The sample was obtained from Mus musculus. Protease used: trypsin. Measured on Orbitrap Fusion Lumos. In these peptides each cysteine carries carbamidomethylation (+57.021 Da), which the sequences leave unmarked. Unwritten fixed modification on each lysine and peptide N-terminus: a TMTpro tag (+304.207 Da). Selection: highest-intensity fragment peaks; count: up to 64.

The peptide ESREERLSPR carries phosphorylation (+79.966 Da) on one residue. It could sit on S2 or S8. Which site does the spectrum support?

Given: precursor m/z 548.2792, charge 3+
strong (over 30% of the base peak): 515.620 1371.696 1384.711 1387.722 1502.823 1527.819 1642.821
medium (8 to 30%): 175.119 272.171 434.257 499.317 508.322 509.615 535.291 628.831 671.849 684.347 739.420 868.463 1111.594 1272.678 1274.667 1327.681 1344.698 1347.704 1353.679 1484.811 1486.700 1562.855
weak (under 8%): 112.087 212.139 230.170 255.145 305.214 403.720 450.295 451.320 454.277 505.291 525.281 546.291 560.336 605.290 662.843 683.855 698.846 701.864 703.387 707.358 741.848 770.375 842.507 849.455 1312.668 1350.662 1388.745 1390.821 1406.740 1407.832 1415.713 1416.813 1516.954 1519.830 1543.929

There is a fit between b4 2+ at 403.720 and b6 2+ at 546.291 and S8, and none between b4 2+ at 403.720 and b6 2+ at 546.291 and S2. Assigned site S8: ESREERLS[Phospho]PR.

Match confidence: 99%
Fragment assignments:
- 175.119: y1 +R
- 272.171: y2 +P
- 605.290: y9 2+
- 434.257: b1 +E
- 403.720: b4 2+ +SRE
- 546.291: b6 2+ +ER
- 255.145: y2-NH3
- 454.277: y4-H3PO4
- 739.420: y6-H3PO4
- 868.463: y7-H3PO4
- 1111.594: y9-H3PO4
- 515.620: p-H3PO4 3+
- 1642.821: p
- 112.087: imm(R-NH3)
- 305.214: tag ion